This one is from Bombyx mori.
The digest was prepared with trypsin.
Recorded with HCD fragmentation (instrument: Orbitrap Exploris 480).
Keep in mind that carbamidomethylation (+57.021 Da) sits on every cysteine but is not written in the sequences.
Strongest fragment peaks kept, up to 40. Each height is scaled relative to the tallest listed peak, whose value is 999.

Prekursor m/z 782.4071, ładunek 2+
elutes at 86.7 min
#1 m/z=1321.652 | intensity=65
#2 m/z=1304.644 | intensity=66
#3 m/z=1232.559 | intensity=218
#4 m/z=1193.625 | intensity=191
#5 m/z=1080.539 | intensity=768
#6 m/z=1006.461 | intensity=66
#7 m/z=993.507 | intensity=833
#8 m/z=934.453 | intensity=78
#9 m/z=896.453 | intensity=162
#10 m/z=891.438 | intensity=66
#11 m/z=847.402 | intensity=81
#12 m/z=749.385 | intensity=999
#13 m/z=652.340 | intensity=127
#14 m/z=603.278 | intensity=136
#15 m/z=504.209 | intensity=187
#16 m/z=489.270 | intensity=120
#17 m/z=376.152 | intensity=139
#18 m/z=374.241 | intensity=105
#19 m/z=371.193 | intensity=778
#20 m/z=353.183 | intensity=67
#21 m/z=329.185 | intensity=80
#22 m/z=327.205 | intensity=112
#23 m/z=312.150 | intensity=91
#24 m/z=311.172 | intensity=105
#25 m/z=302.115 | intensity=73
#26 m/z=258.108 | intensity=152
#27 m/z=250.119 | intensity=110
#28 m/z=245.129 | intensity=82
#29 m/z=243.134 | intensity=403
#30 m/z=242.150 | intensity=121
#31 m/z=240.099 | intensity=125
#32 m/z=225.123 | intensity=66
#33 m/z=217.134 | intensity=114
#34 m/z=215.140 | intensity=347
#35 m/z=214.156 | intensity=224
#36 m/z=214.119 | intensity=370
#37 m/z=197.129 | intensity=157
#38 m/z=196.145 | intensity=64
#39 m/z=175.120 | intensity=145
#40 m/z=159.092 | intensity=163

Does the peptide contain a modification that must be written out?
None.

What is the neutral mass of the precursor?
Using (m/z − 1.00728) × 2, the mass is 1562.800 Da.

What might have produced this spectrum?
LEQISPFPYDQVK (prob. 0.99)

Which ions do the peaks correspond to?
int QI-CO: 214.156
a2: 215.140
int PF-CO: 217.134
b2-H2O: 225.123
int EQ-H2O: 240.099
int QI: 242.150
b2: 243.134
int PF: 245.129
int EQ: 258.108
int QIS-H2O: 311.172
int QIS: 329.185
b3-H2O: 353.183
b3: 371.193
y3: 374.241
int PYD: 376.152
y4: 489.270
int PYDQ: 504.209
int PYDQV: 603.278
y6: 749.385
y7: 896.453
y8: 993.507
y9: 1080.539
y10: 1193.625
Another precursor seems to contribute: VNIVFNYDM(ox)PEDSDTYLHR (3+, m/z 782.02): y1 175.120, b2 214.119, b3 327.205, y7 891.438, y8 1006.461, y10 1232.559